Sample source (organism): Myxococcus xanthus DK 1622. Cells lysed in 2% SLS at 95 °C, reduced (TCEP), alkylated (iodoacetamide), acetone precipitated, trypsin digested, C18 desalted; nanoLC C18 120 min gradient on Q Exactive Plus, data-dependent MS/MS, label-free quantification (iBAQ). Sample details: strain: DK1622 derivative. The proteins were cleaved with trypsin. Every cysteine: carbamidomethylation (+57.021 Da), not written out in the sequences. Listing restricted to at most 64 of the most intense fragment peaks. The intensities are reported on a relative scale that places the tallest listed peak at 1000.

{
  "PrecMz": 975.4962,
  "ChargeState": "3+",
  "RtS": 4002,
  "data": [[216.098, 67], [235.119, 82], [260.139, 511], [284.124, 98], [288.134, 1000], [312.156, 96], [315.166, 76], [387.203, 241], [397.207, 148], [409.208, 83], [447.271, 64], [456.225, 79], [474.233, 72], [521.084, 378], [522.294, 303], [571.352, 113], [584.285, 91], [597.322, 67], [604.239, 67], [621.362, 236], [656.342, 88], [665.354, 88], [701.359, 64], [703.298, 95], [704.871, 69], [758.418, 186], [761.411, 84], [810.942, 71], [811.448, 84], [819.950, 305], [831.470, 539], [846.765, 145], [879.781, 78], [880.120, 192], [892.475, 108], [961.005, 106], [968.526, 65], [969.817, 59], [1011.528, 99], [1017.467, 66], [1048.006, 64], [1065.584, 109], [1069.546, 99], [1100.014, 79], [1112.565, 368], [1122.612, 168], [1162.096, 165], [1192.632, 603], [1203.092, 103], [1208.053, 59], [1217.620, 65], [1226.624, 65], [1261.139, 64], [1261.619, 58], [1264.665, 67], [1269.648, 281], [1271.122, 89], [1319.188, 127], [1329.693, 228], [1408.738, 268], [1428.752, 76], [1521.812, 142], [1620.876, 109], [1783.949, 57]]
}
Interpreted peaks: 571.352: y5, 831.470: y7, 968.526: y8, 1065.584: y9, 1122.612: y10, 597.322: y11++, 1264.665: y12, 1408.738: y14, 704.871: y14++, 1521.812: y15, 761.411: y15++, 1620.876: y16, 810.942: y16++, 1783.949: y17, 892.475: y17++, 961.005: y18++, 1011.528: y19++, 1112.565: y21++, 1162.096: y22++, 1269.648: y24++, 846.765: y24+++, 1319.188: y25++, 879.781: y25+++, 288.134: b2, 387.203: b3, 474.233: b4, 701.359: b6, 1217.620: y23-NH3++, 1261.139: y24-NH3++, 456.225: b4-H2O, 584.285: b5-H2O, 260.139: a2, 969.817: p-NH3+++, 216.098: internal-SQ, 235.119: internal-PH, 315.166: internal-VSQ, 811.448: y16++ 13C, 880.120: y25+++ 13C
What it could be:
* TWVSQVSDTHYVIGSAAGPHPYPTVVR [99%]
Molecular formula: C133H198N36O39 | Explained intensity: 62% | Bond coverage: 18 of 26 | From protein: Tryptophan synthase beta chain (trpB, Q1CZH3) | Residues: 178-204 | Protein's organism: Myxococcus xanthus | Neutral mass: 2923.467 Da